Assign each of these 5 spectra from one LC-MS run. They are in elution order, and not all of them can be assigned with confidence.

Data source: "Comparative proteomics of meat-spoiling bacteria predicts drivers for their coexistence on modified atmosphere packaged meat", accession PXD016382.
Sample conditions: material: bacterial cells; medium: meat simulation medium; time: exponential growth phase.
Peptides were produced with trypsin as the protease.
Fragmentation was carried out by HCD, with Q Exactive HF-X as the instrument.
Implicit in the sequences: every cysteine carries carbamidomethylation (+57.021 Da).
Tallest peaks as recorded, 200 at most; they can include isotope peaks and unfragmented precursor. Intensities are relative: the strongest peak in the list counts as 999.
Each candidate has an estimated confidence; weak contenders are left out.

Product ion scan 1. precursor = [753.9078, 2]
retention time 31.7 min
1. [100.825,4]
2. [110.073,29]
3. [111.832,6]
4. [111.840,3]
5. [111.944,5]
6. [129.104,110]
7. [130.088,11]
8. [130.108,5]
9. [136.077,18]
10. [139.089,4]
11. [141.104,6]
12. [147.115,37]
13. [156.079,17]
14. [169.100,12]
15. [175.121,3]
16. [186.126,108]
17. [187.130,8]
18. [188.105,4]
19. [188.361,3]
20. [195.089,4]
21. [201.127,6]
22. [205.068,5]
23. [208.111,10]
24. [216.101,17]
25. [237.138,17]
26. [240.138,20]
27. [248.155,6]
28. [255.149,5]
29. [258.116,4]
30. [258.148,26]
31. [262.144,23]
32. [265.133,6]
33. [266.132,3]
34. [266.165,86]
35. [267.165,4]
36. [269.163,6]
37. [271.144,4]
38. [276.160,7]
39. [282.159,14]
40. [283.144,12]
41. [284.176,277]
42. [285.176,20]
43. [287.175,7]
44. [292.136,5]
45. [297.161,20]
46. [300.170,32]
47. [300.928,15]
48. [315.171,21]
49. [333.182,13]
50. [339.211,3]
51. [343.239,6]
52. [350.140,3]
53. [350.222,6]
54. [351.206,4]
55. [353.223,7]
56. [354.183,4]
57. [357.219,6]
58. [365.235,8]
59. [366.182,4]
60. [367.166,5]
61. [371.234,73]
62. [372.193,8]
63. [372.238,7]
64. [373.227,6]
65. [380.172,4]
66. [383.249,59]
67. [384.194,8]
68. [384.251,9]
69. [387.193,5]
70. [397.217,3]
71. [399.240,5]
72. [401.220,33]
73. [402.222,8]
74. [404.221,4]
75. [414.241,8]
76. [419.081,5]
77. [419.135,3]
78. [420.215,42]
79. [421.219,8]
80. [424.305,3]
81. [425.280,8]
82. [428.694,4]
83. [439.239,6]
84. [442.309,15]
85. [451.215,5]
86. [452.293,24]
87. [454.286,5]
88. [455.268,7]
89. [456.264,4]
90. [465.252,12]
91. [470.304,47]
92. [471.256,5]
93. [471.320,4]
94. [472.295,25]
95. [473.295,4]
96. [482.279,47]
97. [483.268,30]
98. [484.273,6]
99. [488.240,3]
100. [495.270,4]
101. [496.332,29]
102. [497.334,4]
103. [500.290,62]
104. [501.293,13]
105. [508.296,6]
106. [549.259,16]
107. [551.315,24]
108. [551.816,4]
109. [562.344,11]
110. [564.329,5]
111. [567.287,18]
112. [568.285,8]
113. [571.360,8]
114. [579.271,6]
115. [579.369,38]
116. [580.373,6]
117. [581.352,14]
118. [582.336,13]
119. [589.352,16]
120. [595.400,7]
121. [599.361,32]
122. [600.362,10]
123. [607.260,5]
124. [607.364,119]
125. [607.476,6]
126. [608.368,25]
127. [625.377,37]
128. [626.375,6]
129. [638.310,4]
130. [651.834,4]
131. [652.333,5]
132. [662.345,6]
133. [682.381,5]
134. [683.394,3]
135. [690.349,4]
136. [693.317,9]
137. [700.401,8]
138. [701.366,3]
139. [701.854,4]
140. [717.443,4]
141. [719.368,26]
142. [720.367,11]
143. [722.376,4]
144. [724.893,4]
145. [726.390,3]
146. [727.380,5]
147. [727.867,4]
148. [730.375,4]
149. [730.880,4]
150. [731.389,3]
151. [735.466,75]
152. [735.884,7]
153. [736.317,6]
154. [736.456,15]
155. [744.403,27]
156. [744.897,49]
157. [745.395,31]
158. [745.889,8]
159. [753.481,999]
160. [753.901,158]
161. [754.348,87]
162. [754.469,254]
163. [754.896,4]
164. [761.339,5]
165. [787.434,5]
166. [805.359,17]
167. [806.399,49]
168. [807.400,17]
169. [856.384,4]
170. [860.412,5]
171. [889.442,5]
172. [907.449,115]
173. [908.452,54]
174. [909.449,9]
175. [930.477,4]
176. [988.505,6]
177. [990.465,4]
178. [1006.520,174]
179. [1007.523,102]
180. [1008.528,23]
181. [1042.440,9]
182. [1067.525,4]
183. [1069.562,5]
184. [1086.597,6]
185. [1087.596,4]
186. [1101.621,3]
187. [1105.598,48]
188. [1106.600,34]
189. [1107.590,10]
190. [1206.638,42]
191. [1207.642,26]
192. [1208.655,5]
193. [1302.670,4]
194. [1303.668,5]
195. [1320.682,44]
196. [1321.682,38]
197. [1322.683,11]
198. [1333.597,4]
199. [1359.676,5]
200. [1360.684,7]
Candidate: GKNTVVTSGLESADK picked at isotope +1
Estimated confidence: confident
Identified fragments:
  147.115 y1
  262.144 y2
  333.182 y3
  420.215 y4
  549.259 y5
  662.345 y6
  719.368 y7
  806.399 y8
  907.449 y9
  1006.520 y10
  1105.598 y11
  1206.638 y12
  1320.682 y13
  724.893 y14²⁺
  186.126 b2
  300.170 b3
  401.220 b4
  500.290 b5
  599.361 b6
  1086.597 b11
  129.104 y1-H2O
  130.088 y1-NH3
  315.171 y3-H2O
  889.442 y9-H2O
  988.505 y10-H2O
  1302.670 y13-H2O
  1303.668 y13-NH3
  651.834 y13-H2O²⁺
  652.333 y13-NH3²⁺
  169.100 b2-NH3
  282.159 b3-H2O
  283.144 b3-NH3
  384.194 b4-NH3
  482.279 b5-H2O
  483.268 b5-NH3
  581.352 b6-H2O
  582.336 b6-NH3
  1069.562 b11-NH3
  373.227 a4
  472.295 a5
  744.403 parent-H2O²⁺
  744.897 parent-NH3²⁺
  240.138 int SGL-H2O
  258.148 int SGL
  387.193 int SGLE
  414.241 int NTVV
  130.108 y1-H2O M+1
  187.130 b2 M+1
  402.222 b4 M+1
  421.219 y4 M+1
  473.295 a5 M+1
  484.273 b5-NH3 M+1
  501.293 b5 M+1
  600.362 b6 M+1
  720.367 y7 M+1
  745.395 parent-NH3²⁺ M+1
  807.400 y8 M+1
  908.452 y9 M+1
  909.449 y9 M+2
  1007.523 y10 M+1
  1008.528 y10 M+2
  1087.596 b11 M+1
  1106.600 y11 M+1
  1207.642 y12 M+1
  1208.655 y12 M+2
  1321.682 y13 M+1
  1322.683 y13 M+2

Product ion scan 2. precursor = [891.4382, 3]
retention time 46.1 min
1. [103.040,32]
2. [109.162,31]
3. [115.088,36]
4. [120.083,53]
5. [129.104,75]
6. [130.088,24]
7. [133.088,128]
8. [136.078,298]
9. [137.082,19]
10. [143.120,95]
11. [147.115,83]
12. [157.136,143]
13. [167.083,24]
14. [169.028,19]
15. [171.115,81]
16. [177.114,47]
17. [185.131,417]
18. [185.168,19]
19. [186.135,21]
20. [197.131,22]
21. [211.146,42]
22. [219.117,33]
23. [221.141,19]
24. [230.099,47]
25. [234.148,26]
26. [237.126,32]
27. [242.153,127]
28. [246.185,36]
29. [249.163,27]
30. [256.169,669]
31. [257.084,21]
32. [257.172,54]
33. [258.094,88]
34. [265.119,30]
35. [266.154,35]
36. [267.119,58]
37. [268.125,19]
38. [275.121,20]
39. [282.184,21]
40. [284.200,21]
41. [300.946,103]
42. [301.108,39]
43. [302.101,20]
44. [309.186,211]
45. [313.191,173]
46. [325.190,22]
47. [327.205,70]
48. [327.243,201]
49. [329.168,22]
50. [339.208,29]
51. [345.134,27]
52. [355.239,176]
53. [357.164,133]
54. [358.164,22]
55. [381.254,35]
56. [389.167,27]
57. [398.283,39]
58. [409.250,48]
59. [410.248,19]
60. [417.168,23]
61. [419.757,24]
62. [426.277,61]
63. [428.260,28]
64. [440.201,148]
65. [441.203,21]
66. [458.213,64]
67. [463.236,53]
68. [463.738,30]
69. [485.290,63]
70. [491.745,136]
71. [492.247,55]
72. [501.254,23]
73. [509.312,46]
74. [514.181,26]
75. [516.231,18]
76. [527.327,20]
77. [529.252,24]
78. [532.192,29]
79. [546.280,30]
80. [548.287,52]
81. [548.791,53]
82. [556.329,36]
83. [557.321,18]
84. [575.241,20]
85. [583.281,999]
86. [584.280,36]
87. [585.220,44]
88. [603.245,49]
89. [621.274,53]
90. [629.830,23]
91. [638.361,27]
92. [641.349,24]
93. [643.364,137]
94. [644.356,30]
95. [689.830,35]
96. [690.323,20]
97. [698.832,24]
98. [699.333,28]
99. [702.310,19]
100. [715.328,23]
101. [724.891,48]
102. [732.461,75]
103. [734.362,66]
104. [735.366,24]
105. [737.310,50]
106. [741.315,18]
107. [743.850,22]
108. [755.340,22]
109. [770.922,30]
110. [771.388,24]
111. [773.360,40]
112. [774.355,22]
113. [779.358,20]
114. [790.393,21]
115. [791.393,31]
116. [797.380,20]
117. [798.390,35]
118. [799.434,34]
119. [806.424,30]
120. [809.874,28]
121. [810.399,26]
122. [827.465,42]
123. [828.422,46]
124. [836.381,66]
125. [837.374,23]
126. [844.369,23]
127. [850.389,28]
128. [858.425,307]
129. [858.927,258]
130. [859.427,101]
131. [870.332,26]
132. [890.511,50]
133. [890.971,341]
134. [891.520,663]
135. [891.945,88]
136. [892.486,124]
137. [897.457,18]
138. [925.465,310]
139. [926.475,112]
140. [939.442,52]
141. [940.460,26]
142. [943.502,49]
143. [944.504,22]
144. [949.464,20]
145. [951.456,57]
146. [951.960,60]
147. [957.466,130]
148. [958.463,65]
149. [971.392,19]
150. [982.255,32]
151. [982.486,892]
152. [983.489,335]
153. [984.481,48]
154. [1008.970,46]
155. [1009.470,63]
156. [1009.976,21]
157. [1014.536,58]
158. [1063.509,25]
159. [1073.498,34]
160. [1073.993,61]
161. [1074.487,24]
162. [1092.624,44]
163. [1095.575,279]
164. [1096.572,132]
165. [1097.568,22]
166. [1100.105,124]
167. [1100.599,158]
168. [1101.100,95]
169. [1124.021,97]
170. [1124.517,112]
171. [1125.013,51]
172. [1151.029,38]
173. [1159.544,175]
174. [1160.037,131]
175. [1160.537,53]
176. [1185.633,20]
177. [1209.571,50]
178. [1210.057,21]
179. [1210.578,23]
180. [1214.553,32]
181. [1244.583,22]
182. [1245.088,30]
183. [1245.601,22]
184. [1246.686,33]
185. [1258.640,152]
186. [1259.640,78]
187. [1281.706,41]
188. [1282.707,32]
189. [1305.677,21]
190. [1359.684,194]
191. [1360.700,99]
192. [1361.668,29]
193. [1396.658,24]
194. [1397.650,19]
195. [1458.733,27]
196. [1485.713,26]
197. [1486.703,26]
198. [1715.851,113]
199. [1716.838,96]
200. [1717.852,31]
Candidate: IAAVATEDGEPCVTYIGPN[-17.0265]GAGHYVK
Estimated confidence: leaning
Identified fragments:
  147.115 y1
  246.185 y2
  409.250 y3
  925.465 y9
  463.236 y9²⁺
  982.486 y10
  491.745 y10²⁺
  1095.575 y11
  548.287 y11²⁺
  1258.640 y12
  1359.684 y13
  1715.851 y16
  858.425 y16²⁺
  951.456 y18²⁺
  1008.970 y19²⁺
  1073.498 y20²⁺
  1124.021 y21²⁺
  1159.544 y22²⁺
  1244.583 y24²⁺
  185.131 b2
  256.169 b3
  355.239 b4
  426.277 b5
  527.327 b6
  828.422 b9
  957.466 b10
  1214.553 b12
  129.104 y1-H2O
  130.088 y1-NH3
  1151.029 y22-NH3²⁺
  509.312 b6-H2O
  638.361 b7-H2O
  1396.658 b14-H2O
  157.136 a2
  327.243 a4
  398.283 a5
  143.120 int AV-CO
  171.115 int AV
  230.099 int PC-CO
  242.153 int AAV
  258.094 int PC
  302.101 int EDG
  313.191 int AAVA
  357.164 int PCV
  417.168 int ATED
  458.213 int PCVT
  621.274 int PCVTY
  734.362 int PCVTYI
  136.078 immonium Y
  137.082 immonium Y M+1
  186.135 b2 M+1
  257.172 b3 M+1
  358.164 int PCV M+1
  463.738 y9²⁺ M+1
  492.247 y10²⁺ M+1
  548.791 y11²⁺ M+1
  735.366 int PCVTYI M+1
  858.927 y16²⁺ M+1
  859.427 y16²⁺ M+2
  926.475 y9 M+1
  951.960 y18²⁺ M+1
  958.463 b10 M+1
  983.489 y10 M+1
  1009.470 y19²⁺ M+1
  1009.976 y19²⁺ M+2
  1073.993 y20²⁺ M+1
  1074.487 y20²⁺ M+2
  1096.572 y11 M+1
  1097.568 y11 M+2
  1124.517 y21²⁺ M+1
  1125.013 y21²⁺ M+2
  1160.037 y22²⁺ M+1
  1160.537 y22²⁺ M+2
  1245.088 y24²⁺ M+1
  1259.640 y12 M+1
  1397.650 b14-H2O M+1

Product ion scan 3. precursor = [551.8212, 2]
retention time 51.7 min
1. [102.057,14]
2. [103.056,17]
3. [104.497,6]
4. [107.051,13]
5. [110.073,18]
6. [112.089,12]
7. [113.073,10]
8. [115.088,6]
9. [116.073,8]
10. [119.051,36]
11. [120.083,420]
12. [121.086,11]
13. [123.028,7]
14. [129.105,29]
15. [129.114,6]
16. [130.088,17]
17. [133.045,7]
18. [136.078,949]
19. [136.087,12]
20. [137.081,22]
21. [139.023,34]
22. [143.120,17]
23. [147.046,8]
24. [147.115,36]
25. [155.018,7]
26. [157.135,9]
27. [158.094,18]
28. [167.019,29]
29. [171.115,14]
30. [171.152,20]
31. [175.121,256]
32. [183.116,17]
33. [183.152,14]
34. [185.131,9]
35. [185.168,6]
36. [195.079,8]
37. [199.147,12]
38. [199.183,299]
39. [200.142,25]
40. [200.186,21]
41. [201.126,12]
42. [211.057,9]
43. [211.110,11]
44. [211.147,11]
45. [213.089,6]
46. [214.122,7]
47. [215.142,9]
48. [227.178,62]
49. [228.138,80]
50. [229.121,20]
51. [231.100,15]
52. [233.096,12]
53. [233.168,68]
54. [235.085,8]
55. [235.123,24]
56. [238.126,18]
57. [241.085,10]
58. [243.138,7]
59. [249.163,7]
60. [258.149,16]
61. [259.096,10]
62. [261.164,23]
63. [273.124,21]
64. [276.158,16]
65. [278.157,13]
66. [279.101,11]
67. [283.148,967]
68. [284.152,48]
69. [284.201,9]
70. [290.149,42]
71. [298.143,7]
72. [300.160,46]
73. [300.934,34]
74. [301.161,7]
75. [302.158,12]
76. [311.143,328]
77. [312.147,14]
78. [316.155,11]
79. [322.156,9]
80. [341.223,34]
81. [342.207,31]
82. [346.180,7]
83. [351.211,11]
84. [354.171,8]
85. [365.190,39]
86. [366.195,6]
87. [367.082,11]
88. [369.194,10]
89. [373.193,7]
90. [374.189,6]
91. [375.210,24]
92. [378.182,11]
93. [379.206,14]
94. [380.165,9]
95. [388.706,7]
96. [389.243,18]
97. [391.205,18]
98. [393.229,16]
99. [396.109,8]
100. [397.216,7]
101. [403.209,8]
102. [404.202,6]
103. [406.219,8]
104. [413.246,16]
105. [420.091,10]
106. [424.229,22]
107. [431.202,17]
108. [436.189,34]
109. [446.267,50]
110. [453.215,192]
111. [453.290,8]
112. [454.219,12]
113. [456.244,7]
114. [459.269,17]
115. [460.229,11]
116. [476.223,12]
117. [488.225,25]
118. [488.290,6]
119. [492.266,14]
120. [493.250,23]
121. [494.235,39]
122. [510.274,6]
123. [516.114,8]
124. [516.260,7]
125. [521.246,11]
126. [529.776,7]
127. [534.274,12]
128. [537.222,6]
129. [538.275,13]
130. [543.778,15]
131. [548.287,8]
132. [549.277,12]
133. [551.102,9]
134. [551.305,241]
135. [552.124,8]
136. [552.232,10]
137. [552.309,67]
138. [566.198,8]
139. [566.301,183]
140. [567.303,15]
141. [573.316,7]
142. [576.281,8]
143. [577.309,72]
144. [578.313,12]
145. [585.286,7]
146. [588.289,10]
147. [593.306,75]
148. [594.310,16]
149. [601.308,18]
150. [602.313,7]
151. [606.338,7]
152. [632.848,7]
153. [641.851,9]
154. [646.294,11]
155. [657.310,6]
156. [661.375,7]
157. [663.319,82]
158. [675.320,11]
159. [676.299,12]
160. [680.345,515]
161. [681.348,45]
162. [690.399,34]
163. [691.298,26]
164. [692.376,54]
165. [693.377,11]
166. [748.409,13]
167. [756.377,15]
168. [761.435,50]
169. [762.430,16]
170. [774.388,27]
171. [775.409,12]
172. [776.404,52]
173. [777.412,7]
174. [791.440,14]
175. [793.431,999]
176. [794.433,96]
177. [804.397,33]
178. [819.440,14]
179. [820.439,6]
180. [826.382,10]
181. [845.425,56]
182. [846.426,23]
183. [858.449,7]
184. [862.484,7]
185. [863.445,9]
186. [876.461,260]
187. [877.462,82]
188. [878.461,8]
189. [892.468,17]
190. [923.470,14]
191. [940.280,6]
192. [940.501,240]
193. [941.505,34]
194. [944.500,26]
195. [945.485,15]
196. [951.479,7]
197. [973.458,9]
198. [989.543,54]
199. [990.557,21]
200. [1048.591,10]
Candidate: IIDAIMGLEK
Estimated confidence: fairly confident
Identified fragments:
  147.115 y1
  276.158 y2
  389.243 y3
  446.267 y4
  577.309 y5
  690.399 y6
  761.435 y7
  876.461 y8
  989.543 y9
  227.178 b2
  342.207 b3
  413.246 b4
  129.105 y1-H2O
  130.088 y1-NH3
  258.149 y2-H2O
  858.449 y8-H2O
  199.183 a2
  102.057 immonium E
  200.186 a2 M+1
  578.313 y5 M+1
  877.462 y8 M+1
  878.461 y8 M+2

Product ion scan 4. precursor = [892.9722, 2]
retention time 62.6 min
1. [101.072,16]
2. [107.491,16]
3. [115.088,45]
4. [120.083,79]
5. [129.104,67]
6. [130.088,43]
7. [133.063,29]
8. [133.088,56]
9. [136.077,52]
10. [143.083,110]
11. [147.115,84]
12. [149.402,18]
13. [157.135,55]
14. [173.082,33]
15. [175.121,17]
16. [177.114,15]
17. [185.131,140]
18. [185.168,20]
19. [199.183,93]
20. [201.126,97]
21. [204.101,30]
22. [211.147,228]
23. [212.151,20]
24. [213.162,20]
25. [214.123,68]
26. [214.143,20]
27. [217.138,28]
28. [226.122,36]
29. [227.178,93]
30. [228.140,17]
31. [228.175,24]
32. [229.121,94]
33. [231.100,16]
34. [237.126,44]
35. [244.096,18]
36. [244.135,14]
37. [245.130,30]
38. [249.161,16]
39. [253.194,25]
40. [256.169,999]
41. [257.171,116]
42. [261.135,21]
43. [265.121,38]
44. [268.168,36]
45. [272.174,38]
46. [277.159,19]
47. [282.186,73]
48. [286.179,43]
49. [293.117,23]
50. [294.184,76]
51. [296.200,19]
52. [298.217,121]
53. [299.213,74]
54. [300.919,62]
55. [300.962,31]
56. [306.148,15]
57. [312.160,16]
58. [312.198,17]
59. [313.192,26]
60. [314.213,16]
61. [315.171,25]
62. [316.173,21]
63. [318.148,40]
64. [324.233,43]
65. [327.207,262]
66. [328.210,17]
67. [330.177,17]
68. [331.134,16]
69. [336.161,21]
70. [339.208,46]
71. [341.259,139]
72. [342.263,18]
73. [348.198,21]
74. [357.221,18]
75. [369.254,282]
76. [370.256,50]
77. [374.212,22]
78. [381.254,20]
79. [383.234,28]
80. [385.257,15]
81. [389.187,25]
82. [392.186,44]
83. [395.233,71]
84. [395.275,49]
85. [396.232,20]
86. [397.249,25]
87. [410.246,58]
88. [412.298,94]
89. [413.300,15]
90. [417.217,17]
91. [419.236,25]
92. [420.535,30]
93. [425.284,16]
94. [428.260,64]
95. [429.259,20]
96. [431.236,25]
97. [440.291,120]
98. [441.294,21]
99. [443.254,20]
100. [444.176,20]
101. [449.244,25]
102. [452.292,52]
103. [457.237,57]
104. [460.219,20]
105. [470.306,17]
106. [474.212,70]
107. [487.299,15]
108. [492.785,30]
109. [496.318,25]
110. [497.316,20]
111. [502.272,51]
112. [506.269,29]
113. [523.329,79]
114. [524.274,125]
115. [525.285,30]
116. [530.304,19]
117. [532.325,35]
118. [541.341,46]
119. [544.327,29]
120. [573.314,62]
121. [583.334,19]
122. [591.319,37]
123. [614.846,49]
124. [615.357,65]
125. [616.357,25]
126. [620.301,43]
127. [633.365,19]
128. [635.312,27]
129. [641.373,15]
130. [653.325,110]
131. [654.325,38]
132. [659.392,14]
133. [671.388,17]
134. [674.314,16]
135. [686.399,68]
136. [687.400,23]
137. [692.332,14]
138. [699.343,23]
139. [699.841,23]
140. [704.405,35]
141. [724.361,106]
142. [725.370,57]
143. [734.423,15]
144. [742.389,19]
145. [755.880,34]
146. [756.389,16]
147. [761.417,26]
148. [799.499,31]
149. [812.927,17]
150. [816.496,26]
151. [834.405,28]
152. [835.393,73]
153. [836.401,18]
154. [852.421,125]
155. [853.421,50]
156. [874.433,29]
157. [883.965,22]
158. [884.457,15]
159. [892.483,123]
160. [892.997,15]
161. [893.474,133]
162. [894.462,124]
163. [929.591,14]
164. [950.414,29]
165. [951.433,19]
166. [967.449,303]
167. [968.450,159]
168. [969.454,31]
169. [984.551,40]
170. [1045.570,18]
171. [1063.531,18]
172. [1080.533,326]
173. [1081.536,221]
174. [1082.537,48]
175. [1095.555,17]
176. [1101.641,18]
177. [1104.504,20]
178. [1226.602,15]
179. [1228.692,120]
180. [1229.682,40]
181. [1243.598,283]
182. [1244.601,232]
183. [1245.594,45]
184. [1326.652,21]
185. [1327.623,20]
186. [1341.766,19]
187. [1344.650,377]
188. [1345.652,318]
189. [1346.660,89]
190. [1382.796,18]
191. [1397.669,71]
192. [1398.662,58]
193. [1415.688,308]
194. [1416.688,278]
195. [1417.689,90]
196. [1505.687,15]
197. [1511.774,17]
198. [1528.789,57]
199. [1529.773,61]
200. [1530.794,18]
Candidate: AALLATYLDQAEETFK picked at isotope +1
Estimated confidence: confident
Identified fragments:
  147.115 y1
  294.184 y2
  395.233 y3
  524.274 y4
  653.325 y5
  724.361 y6
  852.421 y7
  967.449 y8
  1080.533 y9
  1243.598 y10
  1344.650 y11
  1415.688 y12
  143.083 b2
  256.169 b3
  369.254 b4
  440.291 b5
  541.341 b6
  704.405 b7
  129.104 y1-H2O
  130.088 y1-NH3
  277.159 y2-NH3
  506.269 y4-H2O
  635.312 y5-H2O
  834.405 y7-H2O
  835.393 y7-NH3
  950.414 y8-NH3
  1327.623 y11-NH3
  1397.669 y12-H2O
  699.343 y12-H2O²⁺
  755.880 y13-H2O²⁺
  812.927 y14-NH3²⁺
  523.329 b6-H2O
  686.399 b7-H2O
  115.088 a2
  228.175 a3
  341.259 a4
  412.298 a5
  883.965 parent-NH3²⁺
  157.135 int AL-CO
  185.131 int AL
  199.183 int LL-CO
  201.126 int LD-CO
  227.178 int LL
  229.121 int LD
  231.100 int ET
  237.126 int TY-CO
  244.096 int DQ
  265.121 int TY
  268.168 int LAT-H2O
  286.179 int LAT
  298.217 int ALL
  318.148 int ATY-H2O
  336.161 int ATY
  392.186 int YLD
  444.176 int DQAE
  449.244 int LATY
  101.072 immonium Q
  120.083 immonium F
  136.077 immonium Y
  257.171 b3 M+1
  342.263 a4 M+1
  370.256 b4 M+1
  413.300 a5 M+1
  441.294 b5 M+1
  654.325 y5 M+1
  687.400 b7-H2O M+1
  699.841 y12-H2O²⁺ M+1
  725.370 y6 M+1
  756.389 y13-H2O²⁺ M+1
  836.401 y7-NH3 M+1
  853.421 y7 M+1
  968.450 y8 M+1
  969.454 y8 M+2
  1081.536 y9 M+1
  1082.537 y9 M+2
  1244.601 y10 M+1
  1245.594 y10 M+2
  1345.652 y11 M+1
  1346.660 y11 M+2
  1398.662 y12-H2O M+1
  1416.688 y12 M+1
  1417.689 y12 M+2

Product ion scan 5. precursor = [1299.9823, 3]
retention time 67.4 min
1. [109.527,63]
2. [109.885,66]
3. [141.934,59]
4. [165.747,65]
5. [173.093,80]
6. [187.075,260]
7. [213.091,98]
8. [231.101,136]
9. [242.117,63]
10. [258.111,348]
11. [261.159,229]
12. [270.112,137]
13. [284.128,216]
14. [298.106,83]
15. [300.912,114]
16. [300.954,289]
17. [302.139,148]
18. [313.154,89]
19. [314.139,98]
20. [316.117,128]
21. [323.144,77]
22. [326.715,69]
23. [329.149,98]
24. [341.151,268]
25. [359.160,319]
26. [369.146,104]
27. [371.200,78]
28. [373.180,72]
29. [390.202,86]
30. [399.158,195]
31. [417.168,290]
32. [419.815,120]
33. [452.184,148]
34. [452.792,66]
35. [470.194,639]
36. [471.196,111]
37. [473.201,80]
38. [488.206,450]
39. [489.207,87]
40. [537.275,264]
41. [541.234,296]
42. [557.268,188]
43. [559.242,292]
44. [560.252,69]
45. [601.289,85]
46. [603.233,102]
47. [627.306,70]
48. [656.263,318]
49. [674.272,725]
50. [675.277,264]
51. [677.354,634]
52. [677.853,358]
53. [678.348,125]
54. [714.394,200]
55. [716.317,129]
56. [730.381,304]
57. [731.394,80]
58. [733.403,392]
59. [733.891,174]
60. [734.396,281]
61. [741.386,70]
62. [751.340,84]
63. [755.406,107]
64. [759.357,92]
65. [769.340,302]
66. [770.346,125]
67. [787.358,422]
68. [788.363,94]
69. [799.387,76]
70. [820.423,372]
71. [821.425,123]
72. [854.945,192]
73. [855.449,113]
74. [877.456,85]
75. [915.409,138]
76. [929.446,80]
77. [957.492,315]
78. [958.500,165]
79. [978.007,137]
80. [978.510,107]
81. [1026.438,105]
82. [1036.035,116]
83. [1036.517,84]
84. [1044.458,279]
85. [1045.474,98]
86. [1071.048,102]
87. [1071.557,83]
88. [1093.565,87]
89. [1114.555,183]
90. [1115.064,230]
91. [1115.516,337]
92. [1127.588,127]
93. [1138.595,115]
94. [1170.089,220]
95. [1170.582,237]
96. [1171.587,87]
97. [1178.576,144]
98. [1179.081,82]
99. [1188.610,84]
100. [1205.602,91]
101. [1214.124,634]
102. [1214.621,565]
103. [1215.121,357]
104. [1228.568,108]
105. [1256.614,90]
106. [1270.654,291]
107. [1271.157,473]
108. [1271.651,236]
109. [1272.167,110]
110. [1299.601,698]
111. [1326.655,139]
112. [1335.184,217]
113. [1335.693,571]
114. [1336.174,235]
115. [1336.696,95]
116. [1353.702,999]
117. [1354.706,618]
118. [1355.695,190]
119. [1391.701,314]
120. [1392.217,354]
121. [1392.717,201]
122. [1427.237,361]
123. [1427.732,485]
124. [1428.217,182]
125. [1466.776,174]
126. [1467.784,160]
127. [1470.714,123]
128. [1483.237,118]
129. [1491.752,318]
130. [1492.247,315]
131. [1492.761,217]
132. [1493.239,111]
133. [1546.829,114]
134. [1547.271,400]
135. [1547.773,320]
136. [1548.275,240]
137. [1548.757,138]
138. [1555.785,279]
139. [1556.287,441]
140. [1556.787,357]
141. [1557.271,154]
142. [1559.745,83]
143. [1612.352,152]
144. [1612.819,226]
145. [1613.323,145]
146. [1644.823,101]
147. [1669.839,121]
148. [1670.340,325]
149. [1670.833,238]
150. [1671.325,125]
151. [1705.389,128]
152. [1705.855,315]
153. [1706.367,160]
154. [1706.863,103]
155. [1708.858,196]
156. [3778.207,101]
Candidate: ADATEADIQEALEIAQSADFVNQLPEGIHSPVFEGGK picked at isotope +1
Estimated confidence: confident
Identified fragments:
  261.159 y3
  390.202 y4
  537.275 y5
  733.403 y7
  820.423 y8
  957.492 y9
  1127.588 y11
  1256.614 y12
  1353.702 y13
  677.354 y13²⁺
  1466.776 y14
  733.891 y14²⁺
  1708.858 y16
  854.945 y16²⁺
  978.007 y18²⁺
  1071.048 y20²⁺
  1114.555 y21²⁺
  1178.576 y22²⁺
  1214.124 y23²⁺
  1270.654 y24²⁺
  1335.184 y25²⁺
  1391.701 y26²⁺
  1427.237 y27²⁺
  1491.752 y28²⁺
  1555.785 y29²⁺
  1612.352 y30²⁺
  1669.839 y31²⁺
  1705.389 y32²⁺
  187.075 b2
  258.111 b3
  359.160 b4
  488.206 b5
  559.242 b6
  674.272 b7
  787.358 b8
  915.409 b9
  1044.458 b10
  1115.516 b11
  1228.568 b12
  1470.714 b14
  373.180 y4-NH3
  1335.693 y13-H2O
  1170.089 y22-NH3²⁺
  1205.602 y23-NH3²⁺
  1326.655 y25-NH3²⁺
  1483.237 y28-NH3²⁺
  1547.271 y29-NH3²⁺
  341.151 b4-H2O
  470.194 b5-H2O
  541.234 b6-H2O
  656.263 b7-H2O
  769.340 b8-H2O
  1026.438 b10-H2O
  759.357 a8
  173.093 int AT
  213.091 int TE-H2O
  231.101 int TE
  284.128 int PEG
  298.106 int EAD-H2O
  302.139 int ATE
  316.117 int EAD
  329.149 int QEA
  417.168 int DATE
  471.196 b5-H2O M+1
  489.207 b5 M+1
  675.277 b7 M+1
  677.853 y13²⁺ M+1
  734.396 y14²⁺ M+1
  770.346 b8-H2O M+1
  788.363 b8 M+1
  821.425 y8 M+1
  855.449 y16²⁺ M+1
  958.500 y9 M+1
  978.510 y18²⁺ M+1
  1071.557 y20²⁺ M+1
  1115.064 y21²⁺ M+1
  1170.582 y22-NH3²⁺ M+1
  1179.081 y22²⁺ M+1
  1214.621 y23²⁺ M+1
  1215.121 y23²⁺ M+2
  1271.157 y24²⁺ M+1
  1271.651 y24²⁺ M+2
  1336.696 y13-H2O M+1
  1354.706 y13 M+1
  1427.732 y27²⁺ M+1
  1467.784 y14 M+1
  1492.247 y28²⁺ M+1
  1492.761 y28²⁺ M+2
  1547.773 y29-NH3²⁺ M+1
  1548.275 y29-NH3²⁺ M+2
  1556.287 y29²⁺ M+1
  1556.787 y29²⁺ M+2
  1670.340 y31²⁺ M+1
  1670.833 y31²⁺ M+2
  1671.325 y31²⁺ M+3